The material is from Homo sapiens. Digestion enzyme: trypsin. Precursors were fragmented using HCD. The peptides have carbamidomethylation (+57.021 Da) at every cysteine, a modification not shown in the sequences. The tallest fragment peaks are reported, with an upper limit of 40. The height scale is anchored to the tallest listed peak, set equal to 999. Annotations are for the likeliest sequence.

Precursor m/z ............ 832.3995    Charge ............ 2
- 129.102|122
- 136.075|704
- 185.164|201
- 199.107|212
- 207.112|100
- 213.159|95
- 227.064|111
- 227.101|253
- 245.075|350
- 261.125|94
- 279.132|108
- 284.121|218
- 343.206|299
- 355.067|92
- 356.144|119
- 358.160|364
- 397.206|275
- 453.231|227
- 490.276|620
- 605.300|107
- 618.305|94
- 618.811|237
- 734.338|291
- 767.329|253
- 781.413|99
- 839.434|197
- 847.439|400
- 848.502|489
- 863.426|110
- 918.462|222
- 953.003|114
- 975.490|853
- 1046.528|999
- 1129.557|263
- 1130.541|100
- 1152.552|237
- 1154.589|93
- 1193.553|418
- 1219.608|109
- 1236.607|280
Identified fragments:
1046.528 → y10
975.490 → y9
490.276 → y4
1193.553 → y11
847.439 → y7
358.160 → b3
245.075 → b2
343.206 → y3
734.338 → y6
1129.557 → y11-CH4SO
453.231 → b4-H2O
918.462 → y8
227.064 → b2-H2O
605.300 → y5
261.125 → internal LM[Oxidation]
Sequences that fit:
1. EDILM[Oxidation]AGALEDFPAR - 0.99
Theoretical neutral mass: 1662.7923 Da | Precursor mass error: -4.7 ppm | Intensity explained: 53% | Bond coverage: 11 of 14 | Source protein: MORC family CW-type zinc finger protein 1 (MORC1, Q86VD1) | Residues: 220-234 | Species: Homo sapiens | Measured neutral mass: 1662.784 Da